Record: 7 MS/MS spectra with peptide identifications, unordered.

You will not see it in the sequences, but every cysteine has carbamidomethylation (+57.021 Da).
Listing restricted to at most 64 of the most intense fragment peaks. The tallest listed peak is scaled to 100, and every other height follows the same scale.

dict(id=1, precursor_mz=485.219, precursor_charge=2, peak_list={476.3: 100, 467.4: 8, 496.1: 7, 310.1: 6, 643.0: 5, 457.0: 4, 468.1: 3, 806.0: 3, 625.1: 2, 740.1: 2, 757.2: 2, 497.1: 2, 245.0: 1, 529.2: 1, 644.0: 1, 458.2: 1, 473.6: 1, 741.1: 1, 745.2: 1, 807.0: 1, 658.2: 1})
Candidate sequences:
* QTDEWYK [0.99]
Calculated monoisotopic mass: 968.4240 Da; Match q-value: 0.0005; Organism: Ceratopteris richardii
What each peak is: precursor-18^2+ (476.3), y3 (496.1), y2 (310.1), b5-17 (643.0), b4-17 (457.0), b6-17 (806.0), y4 (625.1), y5 (740.1), y3 13C (497.1), b5-17 13C (644.0), b4-17 13C (458.2), y5 13C (741.1), b6-17 13C (807.0)

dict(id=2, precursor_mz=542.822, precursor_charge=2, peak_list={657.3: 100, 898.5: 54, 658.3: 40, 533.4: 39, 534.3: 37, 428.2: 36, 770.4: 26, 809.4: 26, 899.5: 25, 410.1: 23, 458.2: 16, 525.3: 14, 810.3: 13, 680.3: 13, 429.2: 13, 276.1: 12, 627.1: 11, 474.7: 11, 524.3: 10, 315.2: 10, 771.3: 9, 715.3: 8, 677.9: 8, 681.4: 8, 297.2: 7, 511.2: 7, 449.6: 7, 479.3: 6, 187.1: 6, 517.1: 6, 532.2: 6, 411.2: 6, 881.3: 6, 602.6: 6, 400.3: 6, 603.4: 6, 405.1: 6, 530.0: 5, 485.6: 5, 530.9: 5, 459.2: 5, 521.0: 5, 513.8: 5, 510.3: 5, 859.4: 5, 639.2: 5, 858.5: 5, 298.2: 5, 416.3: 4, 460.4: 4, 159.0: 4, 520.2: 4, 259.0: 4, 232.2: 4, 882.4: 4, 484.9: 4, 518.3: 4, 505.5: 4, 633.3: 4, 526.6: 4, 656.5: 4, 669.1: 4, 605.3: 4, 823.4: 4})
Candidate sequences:
* SVGALPGAVSVK [0.90]
Calculated monoisotopic mass: 1083.6288 Da; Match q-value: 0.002; Organism: Ceratopteris richardii
What each peak is: y7 (657.3), y10 (898.5), y7 13C (658.3), precursor-18^2+ (533.4), b5 (428.2), y8 (770.4), y10 13C (899.5), b5-18 (410.1), b6 (525.3), b5 13C (429.2), b4 or y3-18 (315.2), y8 13C (771.3), b4-18 (297.2), b2 (187.1), a5 (400.3), a2 (159.0), y9-18 (823.4)

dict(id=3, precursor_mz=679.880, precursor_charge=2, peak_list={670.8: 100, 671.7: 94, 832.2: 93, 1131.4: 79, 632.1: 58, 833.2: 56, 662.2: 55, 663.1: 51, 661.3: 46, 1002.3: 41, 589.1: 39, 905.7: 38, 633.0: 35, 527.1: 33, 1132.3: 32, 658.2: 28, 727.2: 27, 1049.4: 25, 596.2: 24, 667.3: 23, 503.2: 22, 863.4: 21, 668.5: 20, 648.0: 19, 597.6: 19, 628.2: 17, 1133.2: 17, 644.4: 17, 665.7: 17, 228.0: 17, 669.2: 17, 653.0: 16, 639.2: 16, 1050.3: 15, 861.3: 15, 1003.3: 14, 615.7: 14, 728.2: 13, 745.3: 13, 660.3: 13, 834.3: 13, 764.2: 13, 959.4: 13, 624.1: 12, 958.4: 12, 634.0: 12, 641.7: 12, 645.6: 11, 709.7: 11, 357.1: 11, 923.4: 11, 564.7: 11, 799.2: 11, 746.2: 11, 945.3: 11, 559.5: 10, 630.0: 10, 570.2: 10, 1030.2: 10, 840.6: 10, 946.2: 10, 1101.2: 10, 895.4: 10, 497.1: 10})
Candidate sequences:
* VQEGISIPVSTTK [0.99]
Calculated monoisotopic mass: 1357.7453 Da; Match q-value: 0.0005; Organism: Ceratopteris richardii
What each peak is: precursor-18^2+ (670.8), y8 (832.2), y11 (1131.4), y6 (632.1), y8 13C (833.2), y10 (1002.3), b5 (527.1), y11 13C (1132.3), b7 (727.2), b6-18 (596.2), b2 (228.0), y10 13C (1003.3), y7 (745.3), b3 (357.1), b9 (923.4), y9 (945.3)

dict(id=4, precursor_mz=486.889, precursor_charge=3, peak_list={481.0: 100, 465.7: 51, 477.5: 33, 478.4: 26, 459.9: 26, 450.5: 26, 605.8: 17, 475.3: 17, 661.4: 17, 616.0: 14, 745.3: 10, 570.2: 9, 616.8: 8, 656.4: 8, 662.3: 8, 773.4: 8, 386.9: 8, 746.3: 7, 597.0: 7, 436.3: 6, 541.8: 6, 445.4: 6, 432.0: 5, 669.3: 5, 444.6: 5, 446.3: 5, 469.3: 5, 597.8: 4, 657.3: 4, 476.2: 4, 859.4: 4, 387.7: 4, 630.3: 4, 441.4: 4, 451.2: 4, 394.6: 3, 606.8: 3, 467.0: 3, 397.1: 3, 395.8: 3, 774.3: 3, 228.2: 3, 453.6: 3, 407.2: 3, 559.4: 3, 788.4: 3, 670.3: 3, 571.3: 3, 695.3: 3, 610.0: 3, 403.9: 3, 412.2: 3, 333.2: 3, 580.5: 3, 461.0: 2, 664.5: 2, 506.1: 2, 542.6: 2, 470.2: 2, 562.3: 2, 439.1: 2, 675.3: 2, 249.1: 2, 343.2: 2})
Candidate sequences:
* M(ox)TQEFHVYMTR [0.99]
Calculated monoisotopic mass: 1457.6432 Da; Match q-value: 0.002; Organism: Ceratopteris richardii
What each peak is: precursor-18^3+ (481.0), y7^2+ (477.5), y9^2+ (605.8), y4 (570.2), y10^2+ (656.4), y5 (669.3), y3 (407.2), y5 13C (670.3), y4 13C (571.3), b4 (506.1), b2 (249.1)

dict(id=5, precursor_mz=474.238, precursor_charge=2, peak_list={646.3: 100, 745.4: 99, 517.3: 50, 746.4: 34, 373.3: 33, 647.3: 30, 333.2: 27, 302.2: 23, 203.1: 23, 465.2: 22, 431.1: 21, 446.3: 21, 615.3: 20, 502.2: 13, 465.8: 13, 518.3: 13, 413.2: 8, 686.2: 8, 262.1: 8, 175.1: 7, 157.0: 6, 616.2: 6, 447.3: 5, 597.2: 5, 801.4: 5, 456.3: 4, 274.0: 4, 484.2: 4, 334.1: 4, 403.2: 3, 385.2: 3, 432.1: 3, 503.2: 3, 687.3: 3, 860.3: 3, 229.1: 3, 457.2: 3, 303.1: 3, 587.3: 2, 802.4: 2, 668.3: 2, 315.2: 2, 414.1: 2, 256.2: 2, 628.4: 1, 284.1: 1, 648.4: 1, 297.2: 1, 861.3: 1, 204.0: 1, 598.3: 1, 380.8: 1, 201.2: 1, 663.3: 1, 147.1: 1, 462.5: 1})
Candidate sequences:
* SDVEAIADK [0.99]
Calculated monoisotopic mass: 946.4607 Da; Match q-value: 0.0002; Organism: Ceratopteris richardii
What each peak is: y6 (646.3), y7 (745.4), y5 (517.3), y7 13C (746.4), y7^2+ (373.3), y6 13C (647.3), y3 (333.2), b3 (302.2), b2 (203.1), precursor-18^2+ (465.2), b4 (431.1), y4 (446.3), b6 (615.3), b5 (502.2), y5 13C (518.3), b4-18 (413.2), b7 (686.2), y2 (262.1), a2 (175.1), b6 13C (616.2), y4 13C (447.3), b6-18 (597.2), b8 (801.4), b5-18 (484.2), a4 (403.2), b4 13C (432.1), b5 13C (503.2), b7 13C (687.3), y8 (860.3), a6 (587.3), b8 13C (802.4), b7-18 (668.3), b4-18 13C (414.1), y8 13C (861.3), b6-18 13C (598.3), y1 (147.1)

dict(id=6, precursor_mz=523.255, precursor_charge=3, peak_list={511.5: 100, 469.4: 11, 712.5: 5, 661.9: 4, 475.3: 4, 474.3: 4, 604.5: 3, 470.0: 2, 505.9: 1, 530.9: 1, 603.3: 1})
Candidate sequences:
* GSTDFLGINHYSTR [0.90]
Calculated monoisotopic mass: 1566.7427 Da; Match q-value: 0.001; Organism: Ceratopteris richardii
What each peak is: y12-18^3+ (469.4), y12^2+ (712.5), y11^2+ (661.9), y12^3+ (475.3), y8^2+ (474.3), y10^2+ (604.5)

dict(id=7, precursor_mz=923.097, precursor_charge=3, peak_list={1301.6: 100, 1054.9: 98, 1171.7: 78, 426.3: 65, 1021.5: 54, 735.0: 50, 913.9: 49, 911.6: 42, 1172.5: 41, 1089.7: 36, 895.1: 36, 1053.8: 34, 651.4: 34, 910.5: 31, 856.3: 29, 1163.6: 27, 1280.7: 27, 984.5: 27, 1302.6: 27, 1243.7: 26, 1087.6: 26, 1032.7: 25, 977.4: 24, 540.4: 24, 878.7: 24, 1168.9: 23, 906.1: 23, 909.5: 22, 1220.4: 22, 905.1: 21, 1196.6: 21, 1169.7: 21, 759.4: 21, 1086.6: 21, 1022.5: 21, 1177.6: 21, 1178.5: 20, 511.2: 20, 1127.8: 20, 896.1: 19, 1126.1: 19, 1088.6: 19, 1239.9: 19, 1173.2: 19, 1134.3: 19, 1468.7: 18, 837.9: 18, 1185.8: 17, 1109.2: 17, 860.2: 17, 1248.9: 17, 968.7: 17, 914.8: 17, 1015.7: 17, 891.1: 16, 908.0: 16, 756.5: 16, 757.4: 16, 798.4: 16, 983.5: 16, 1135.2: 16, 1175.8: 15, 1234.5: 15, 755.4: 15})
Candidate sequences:
* NWITFDEPNDYAGLGFATSQNPPGR [0.90]
Calculated monoisotopic mass: 2766.2674 Da; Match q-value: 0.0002; Organism: Ceratopteris richardii
What each peak is: y13 (1301.6), b21^2+ (1171.7), y4 (426.3), y20^2+ (1053.8), y13^2+ (651.4), y9-17 (910.5), y8 (856.3), y13 13C (1302.6), y5 (540.4), y9-18 (909.5), b22^2+ (1220.4), b6-18 or y15-18^2+ (759.4), y22^2+ (1177.6), y23^2+ (1234.5), y7 (755.4)

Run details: The analysed material came from Ceratopteris richardii. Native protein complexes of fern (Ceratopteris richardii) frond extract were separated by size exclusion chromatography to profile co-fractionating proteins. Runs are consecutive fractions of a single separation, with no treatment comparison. Frozen fronds powdered, extracted in Tris/NaCl/NP40 buffer, fractionated by SEC (BioSep SEC-s4000), SP3 bead digestion with trypsin, C18 desalting, Orbitrap Fusion data-dependent CID, 75 min gradient. Cleavage enzyme: trypsin. Instrument: Orbitrap Fusion. MS2 resolution: low (0.5 m/z tolerance).